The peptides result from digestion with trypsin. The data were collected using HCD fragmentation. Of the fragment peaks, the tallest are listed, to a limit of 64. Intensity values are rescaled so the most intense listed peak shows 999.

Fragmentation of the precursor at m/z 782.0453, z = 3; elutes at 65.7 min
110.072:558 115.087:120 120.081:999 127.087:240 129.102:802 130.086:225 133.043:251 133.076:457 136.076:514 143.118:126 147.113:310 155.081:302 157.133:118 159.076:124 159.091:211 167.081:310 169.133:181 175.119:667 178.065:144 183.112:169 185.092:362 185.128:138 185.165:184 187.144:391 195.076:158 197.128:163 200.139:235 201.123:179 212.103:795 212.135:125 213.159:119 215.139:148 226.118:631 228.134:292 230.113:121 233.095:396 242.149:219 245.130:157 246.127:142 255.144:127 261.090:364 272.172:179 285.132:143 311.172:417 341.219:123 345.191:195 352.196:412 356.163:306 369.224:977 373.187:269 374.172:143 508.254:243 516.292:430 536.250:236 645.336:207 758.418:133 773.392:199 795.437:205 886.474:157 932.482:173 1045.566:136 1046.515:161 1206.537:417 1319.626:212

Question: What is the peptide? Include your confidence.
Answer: EMLAGVNPNVIC(cam)C(cam)LQEFPPR
Confidence: near certain, 99%
Other contenders: n/a

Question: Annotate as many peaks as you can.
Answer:
- 120.081: imm. F
- 133.043: imm. C(cam)
- 175.119: y1
- 228.134: AGV internal
- 233.095: a2
- 242.149: LAG internal
- 255.144: y2-NH3
- 261.090: b2
- 272.172: y2
- 311.172: VNP internal
- 341.219: LAGV internal
- 352.196: y3-NH3
- 356.163: b3-H2O
- 369.224: y3
- 373.187: VIC(cam) internal
- 374.172: b3
- 516.292: y4
- 645.336: y5
- 773.392: y6
- 886.474: y7
- 1046.515: y8
- 1206.537: y9
- 1319.626: y10